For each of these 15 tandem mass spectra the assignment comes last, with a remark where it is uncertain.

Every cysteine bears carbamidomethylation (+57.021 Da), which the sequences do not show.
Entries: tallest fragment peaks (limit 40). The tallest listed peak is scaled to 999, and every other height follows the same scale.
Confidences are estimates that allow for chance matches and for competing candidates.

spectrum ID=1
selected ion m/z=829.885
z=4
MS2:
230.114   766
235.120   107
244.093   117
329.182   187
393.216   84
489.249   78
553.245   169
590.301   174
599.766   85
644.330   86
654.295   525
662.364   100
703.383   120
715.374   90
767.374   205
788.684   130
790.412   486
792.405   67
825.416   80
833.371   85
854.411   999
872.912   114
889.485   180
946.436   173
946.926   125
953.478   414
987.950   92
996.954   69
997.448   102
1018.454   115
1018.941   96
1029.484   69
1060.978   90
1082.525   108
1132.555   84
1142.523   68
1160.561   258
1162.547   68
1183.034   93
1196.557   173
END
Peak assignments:
* 854.411 = y7
* 230.114 = b2
* 654.295 = y5
* 790.412 = y7-CH4SO
* 953.478 = y8
* 1160.561 = b10
* 767.374 = y6
* 329.182 = b3
* 889.485 = y8-CH4SO
* 590.301 = y5-CH4SO
* 946.436 = b16++
* 1196.557 = y10
* 553.245 = y4
* 788.684 = b20+++
* 946.926 = b16++ M+1
* 703.383 = y6-CH4SO
* 244.093 = internal-NE
* 872.912 = b15++
* 1082.525 = y9
* 235.120 = internal-PH
* 997.448 = b17++ M+1
* 662.364 = b6
* 987.950 = b17-H2O++
* 1060.978 = b18++
* 393.216 = y3
* 1132.555 = a10
* 825.416 = b7
* 489.249 = y4-CH4SO
* 996.954 = b17++
* 1142.523 = b10-H2O
Candidates, best first:
  TQVPHVYTM[+15.9949]SPTKEEM[+15.9949]TQNEVSITCM[+15.9949]VK | 99%
Modified residues: oxidation on M9, oxidation on M16 and oxidation on M26 | Formula: C138H226N36O50S4 | Observed mass: 3315.511 Da

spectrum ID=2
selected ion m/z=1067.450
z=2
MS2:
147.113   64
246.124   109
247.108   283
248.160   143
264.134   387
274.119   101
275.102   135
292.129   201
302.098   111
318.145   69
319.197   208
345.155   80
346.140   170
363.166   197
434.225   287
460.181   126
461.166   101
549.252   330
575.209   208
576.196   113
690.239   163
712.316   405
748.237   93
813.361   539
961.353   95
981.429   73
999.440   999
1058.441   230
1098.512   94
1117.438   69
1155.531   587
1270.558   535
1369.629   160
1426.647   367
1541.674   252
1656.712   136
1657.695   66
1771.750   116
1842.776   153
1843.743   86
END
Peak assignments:
* 999.440 = y8
* 1155.531 = y10
* 813.361 = y7
* 1270.558 = y11
* 712.316 = y6
* 264.134 = a2
* 1426.647 = y13
* 549.252 = y5
* 434.225 = y4
* 1541.674 = y14
* 1058.441 = precursor-H2O++
* 319.197 = y3
* 575.209 = b5-H2O
* 292.129 = b2
* 363.166 = b3
* 346.140 = b3-NH3
* 690.239 = b6-H2O
* 1369.629 = y12
* 1842.776 = y17
* 248.160 = y2
* 1656.712 = y15
* 275.102 = b2-NH3
* 460.181 = b4-H2O
* 576.196 = b5-NH3
* 302.098 = internal-AN[+0.9840]D
* 274.119 = b2-H2O
* 461.166 = b4-NH3
* 961.353 = b9-H2O
* 1098.512 = y9
* 748.237 = b7-NH3
* 345.155 = b3-H2O
* 981.429 = y8-H2O
* 1117.438 = b11-H2O
* 1657.695 = y15 M+1
* 147.113 = y1
Candidates, best first:
  QYAN[+0.9840]DN[+0.9840]GVDGVWTYDDATK | 99%
Modified residues: deamidation on N4 and deamidation on N6 | Formula: C92H128N22O37 | Observed mass: 2132.885 Da

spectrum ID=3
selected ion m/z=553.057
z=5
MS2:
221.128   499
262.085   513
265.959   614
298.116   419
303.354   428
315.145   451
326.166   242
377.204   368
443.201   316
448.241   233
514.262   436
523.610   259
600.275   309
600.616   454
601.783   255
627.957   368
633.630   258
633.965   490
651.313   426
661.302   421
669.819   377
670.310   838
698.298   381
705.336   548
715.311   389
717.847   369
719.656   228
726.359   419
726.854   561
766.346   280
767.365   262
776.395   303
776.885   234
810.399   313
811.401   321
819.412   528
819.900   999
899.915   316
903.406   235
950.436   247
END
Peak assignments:
* 819.900 = y14++
* 670.310 = y11++
* 726.854 = y12++
* 262.085 = internal-TC
* 633.965 = y16+++
* 600.616 = y15+++ M+1
* 315.145 = b2
* 514.262 = y4
* 651.313 = y5
* 661.302 = y11-H2O++
* 298.116 = b2-NH3
* 715.311 = b6
* 698.298 = b6-NH3
* 717.847 = y12-H2O++
* 377.204 = y3
* 811.401 = y14-NH3++
* 899.915 = y15++
* 443.201 = b3
* 600.275 = y15+++
* 776.395 = y13++
* 766.346 = y6
* 767.365 = y13-H2O++
* 601.783 = y10++
* 950.436 = y16++
* 326.166 = y5++
* 903.406 = y7
* 776.885 = y13++ M+1
Candidates, best first:
  WQQGNTFTCSVLHEGLHN[+0.9840]HHTEK | 99%
Modified residues: deamidation on N18 | Formula: C119H173N37O38S | Observed mass: 2760.249 Da

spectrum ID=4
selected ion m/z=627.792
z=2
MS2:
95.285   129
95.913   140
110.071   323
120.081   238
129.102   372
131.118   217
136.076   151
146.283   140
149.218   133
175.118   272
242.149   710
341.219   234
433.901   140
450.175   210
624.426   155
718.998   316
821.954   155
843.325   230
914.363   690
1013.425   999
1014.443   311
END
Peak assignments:
* 1013.425 = y8
* 242.149 = b2
* 914.363 = y7
* 1014.443 = y8 M+1
* 175.118 = y1
* 341.219 = b3
* 843.325 = y6
* 450.175 = y3
* 136.076 = Imm-Y
Candidates, best first:
  IQVATYECDR | 99%
Modified residues: only the fixed ones | Formula: C52H83N15O19S | Observed mass: 1253.569 Da

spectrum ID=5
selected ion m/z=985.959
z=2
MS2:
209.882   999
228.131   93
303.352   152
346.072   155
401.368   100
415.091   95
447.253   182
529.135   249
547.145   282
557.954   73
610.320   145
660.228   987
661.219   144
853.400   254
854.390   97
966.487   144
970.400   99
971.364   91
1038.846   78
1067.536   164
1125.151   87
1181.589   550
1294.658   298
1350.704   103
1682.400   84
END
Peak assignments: no assignments
Candidates, best first: no reliable match
Observed mass: 1969.903 Da

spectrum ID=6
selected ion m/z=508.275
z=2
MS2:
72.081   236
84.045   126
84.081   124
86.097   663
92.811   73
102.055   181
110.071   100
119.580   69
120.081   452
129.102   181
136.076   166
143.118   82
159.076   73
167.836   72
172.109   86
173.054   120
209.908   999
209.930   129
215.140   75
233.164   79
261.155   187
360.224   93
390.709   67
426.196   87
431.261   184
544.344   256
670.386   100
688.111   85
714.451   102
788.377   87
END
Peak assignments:
* 86.097 = Imm-L/I
* 544.344 = y5
* 72.081 = Imm-V
* 261.155 = y2
* 431.261 = y4
* 102.055 = Imm-E
* 129.102 = y1-H2O
* 84.045 = Imm-E-H2O
* 84.081 = Imm-K-NH3
* 173.054 = b2
* 714.451 = y7
* 360.224 = y3
Candidates, best first:
  N[+0.9840]GEGIIAVNK | 99%
Modified residues: deamidation on N1 | Formula: C43H74N12O16 | Observed mass: 1014.535 Da

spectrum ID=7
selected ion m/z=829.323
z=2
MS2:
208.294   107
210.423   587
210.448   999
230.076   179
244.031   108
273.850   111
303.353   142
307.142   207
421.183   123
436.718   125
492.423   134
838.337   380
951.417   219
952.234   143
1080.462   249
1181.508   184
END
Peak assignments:
* 838.337 = y7
* 1080.462 = y9
* 951.417 = y8
* 307.142 = y2
* 1181.508 = y10
* 230.076 = b2
* 421.183 = y3
Candidates, best first:
  DNSCTELSNTN[+0.9840]NCK | 60%
  DNSCTELSN[+0.9840]TNNCK | 25%
  DNSCTELSNTNN[+0.9840]CK | 15%
The peaks do not settle the modification site.
Observed mass: 1656.631 Da

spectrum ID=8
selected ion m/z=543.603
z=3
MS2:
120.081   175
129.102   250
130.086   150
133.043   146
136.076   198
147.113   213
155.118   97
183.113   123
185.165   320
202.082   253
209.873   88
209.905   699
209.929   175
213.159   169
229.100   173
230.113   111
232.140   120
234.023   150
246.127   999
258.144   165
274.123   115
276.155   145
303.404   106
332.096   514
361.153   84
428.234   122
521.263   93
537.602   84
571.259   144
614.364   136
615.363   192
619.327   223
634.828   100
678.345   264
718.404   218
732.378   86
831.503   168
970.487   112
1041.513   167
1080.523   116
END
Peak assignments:
* 246.127 = a2
* 678.345 = y12++
* 202.082 = internal-SN
* 129.102 = y1-H2O
* 619.327 = y5
* 718.404 = y6
* 147.113 = y1
* 1041.513 = y9
* 258.144 = y2-H2O
* 130.086 = y1-NH3
* 133.043 = a1
* 276.155 = y2
* 571.259 = b5-NH3
* 428.234 = y7++
* 274.123 = b2
* 970.487 = y8
* 634.828 = y11++
* 521.263 = y9++
* 537.602 = precursor-H2O+++
* 361.153 = b3
Candidates, best first:
  CLSNIADHVTIEEK | 99%
Modified residues: only the fixed ones | Formula: C68H113N19O25S | Observed mass: 1627.787 Da

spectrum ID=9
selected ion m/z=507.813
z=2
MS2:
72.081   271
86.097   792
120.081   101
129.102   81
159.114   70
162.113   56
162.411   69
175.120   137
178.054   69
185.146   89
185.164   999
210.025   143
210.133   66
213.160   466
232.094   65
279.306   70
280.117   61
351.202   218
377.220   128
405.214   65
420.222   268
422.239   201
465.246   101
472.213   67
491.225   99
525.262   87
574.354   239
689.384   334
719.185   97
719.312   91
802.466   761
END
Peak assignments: no assignments
Candidates, best first: no confident match
Observed mass: 1013.611 Da

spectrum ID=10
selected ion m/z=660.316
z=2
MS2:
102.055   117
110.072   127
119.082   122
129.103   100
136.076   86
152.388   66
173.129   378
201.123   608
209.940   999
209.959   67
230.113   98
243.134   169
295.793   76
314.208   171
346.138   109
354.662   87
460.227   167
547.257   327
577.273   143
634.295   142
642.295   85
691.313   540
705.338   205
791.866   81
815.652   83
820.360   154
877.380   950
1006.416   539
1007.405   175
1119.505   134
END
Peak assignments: no assignments
Candidates, best first: no peptide assigned
Observed mass: 1318.617 Da

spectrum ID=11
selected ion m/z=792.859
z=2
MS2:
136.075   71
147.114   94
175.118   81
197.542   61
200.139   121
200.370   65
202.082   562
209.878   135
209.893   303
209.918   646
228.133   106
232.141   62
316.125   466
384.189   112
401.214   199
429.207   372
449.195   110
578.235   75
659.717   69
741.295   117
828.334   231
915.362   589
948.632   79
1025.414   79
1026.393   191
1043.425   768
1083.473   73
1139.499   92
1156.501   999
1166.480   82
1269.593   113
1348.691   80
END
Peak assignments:
* 1156.501 = y9
* 1043.425 = y8
* 915.362 = y7
* 202.082 = b2
* 316.125 = b3
* 429.207 = b4
* 828.334 = y6
* 401.214 = a4
* 1026.393 = y8-NH3
* 200.139 = internal-NI-CO
* 741.295 = y5
* 1269.593 = y10
* 449.195 = y3
* 228.133 = internal-NI
* 1139.499 = y9-NH3
* 175.118 = y1
* 1025.414 = y8-H2O
* 578.235 = y4
* 136.075 = Imm-Y
Candidates, best first:
  SNNIIQSSYENCR | 99%
Modified residues: only the fixed ones | Formula: C63H101N21O25S | Observed mass: 1583.703 Da

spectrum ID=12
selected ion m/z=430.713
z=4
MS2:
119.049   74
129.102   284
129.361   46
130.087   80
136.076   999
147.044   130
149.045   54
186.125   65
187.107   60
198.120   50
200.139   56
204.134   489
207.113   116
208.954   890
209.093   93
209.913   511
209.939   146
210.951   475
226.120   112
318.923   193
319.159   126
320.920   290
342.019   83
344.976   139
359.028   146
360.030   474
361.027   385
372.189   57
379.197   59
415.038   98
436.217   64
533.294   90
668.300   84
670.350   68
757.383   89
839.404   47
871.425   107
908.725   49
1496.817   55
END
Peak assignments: no assignments
Candidates, best first: unidentified
Observed mass: 1718.823 Da

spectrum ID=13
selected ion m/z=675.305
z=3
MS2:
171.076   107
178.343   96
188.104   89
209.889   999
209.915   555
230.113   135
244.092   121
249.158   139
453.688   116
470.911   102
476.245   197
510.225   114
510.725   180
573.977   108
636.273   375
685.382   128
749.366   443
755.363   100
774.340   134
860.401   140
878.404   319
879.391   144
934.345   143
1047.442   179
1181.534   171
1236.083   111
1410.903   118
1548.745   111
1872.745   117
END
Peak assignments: no assignments
Candidates, best first: no peptide assigned
Observed mass: 2022.893 Da

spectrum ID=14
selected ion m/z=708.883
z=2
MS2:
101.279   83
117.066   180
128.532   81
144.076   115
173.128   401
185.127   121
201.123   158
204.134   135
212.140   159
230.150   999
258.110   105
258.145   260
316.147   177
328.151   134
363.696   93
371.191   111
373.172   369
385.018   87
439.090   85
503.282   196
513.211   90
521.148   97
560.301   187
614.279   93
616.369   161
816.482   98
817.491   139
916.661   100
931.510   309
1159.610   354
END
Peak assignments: no assignments
Candidates, best first: unassigned
Observed mass: 1415.751 Da

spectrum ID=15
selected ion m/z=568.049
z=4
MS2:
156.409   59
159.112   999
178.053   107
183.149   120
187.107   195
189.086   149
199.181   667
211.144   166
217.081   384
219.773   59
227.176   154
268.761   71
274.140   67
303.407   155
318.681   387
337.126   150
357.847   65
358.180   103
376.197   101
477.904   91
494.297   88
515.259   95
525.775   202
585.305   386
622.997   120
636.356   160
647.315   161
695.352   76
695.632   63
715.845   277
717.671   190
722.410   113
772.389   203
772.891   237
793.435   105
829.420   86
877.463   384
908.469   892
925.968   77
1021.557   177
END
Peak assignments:
* 159.112 = a2
* 199.181 = internal-IL-CO
* 318.681 = y5++
* 585.305 = y14+++
* 217.081 = internal-SE
* 877.463 = y14++
* 715.845 = y11++
* 772.891 = y12++ M+1
* 772.389 = y12++
* 525.775 = y8++
* 187.107 = b2
* 211.144 = internal-LP
* 647.315 = y10++
* 636.356 = y5
* 227.176 = internal-IL
* 189.086 = internal-SE-CO
* 183.149 = internal-LP-CO
* 622.997 = y15+++
* 376.197 = y6++
* 515.259 = y12+++
* 274.140 = b3
Candidates, best first:
  SVSELPILHQDWLN[+0.9840]GRTFR | 99%
Modified residues: deamidation on N14 | Formula: C102H157N29O30 | Observed mass: 2268.167 Da

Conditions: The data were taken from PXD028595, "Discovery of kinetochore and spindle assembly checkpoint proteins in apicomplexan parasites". This one is from Plasmodium berghei anka. On-bead reduction (DTE), alkylation (iodoacetamide) and overnight trypsin digestion in urea/ammonium bicarbonate, C18 desalting; nanoLC (Easy nLC 1000, 25 cm C18, 90 min) on Q Exactive HF, data-dependent HCD top 20. Data were collected on Q Exactive HF.